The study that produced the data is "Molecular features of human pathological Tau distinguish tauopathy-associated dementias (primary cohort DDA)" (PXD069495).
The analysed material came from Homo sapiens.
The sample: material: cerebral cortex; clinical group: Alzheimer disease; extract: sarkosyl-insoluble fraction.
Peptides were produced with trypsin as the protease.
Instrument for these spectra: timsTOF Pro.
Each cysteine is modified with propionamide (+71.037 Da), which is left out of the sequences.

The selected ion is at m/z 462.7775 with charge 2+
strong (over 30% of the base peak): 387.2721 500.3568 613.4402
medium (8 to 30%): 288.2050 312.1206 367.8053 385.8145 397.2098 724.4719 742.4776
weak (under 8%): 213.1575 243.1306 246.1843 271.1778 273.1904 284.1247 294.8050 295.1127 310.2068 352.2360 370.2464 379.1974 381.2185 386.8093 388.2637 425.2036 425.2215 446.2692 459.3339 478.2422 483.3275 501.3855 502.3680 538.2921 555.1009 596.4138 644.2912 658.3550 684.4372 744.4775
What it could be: {"CIHIVLR": "speculative", "CHIIVLR": "speculative"}
The order of two neighbouring residues is in doubt.
What each peak is (first sequence):
| m/z | ion |
|---|---|
| 288.2050 | y2 +LR |
| 387.2721 | y3 +V |
| 500.3568 | y4 +I |
| 425.2036 | b3 +CIH |
| 271.1778 | y2-NH3 |
| 370.2464 | y3-NH3 |
| 483.3275 | y4-NH3 |
| 213.1575 | int(IV) |